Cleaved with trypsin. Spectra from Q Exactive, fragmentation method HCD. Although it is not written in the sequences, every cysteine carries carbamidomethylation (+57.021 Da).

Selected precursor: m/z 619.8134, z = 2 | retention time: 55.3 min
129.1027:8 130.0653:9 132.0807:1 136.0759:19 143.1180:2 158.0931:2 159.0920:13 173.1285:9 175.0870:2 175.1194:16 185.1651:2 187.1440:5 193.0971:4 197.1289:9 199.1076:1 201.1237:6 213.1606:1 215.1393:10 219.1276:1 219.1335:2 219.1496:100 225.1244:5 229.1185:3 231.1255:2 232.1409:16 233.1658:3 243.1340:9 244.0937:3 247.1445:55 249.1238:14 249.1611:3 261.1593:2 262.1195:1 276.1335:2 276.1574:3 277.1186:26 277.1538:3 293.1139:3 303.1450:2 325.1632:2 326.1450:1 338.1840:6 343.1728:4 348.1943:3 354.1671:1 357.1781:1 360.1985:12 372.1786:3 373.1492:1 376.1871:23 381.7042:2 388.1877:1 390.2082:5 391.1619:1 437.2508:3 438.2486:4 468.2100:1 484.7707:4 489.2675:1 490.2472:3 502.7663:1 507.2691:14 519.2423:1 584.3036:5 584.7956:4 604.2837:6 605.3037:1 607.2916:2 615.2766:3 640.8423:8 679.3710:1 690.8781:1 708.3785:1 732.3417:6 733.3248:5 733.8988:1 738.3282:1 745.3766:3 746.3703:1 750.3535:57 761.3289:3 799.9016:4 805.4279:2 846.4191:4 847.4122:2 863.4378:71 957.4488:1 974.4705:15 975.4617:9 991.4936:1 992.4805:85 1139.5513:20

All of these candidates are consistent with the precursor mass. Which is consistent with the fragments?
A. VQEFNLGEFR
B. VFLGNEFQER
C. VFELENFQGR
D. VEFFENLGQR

Which one? C, VFELENFQGR.

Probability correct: 99%
Assignments: {"a2": 219.1496, "y8": 992.4805, "y7": 863.4378, "y6": 750.3535, "b2": 247.1445, "internal FE": 277.1186, "b3": 376.1871, "y9": 1139.5513, "y2": 232.1409, "y1": 175.1194, "y8-H2O": 974.4705, "y4": 507.2691, "internal FE-CO": 249.1238, "y3": 360.1985, "internal EL-CO": 215.1393, "internal EL": 243.1340, "y8-NH3": 975.4617, "y5-NH3": 604.2837, "y6-NH3": 733.3248, "internal EL-H2O": 225.1244, "y7-NH3": 846.4191, "y3-NH3": 343.1728, "internal ELE": 372.1786, "a3": 348.1943, "internal EN": 244.0937, "internal FQ": 276.1335, "y1-NH3": 158.0931, "internal LEN": 357.1781, "internal ENF-H2O": 373.1492, "internal ELE-H2O": 354.1671, "internal ENF": 391.1619, "internal FELE": 519.2423, "b4": 489.2675, "internal NF": 262.1195}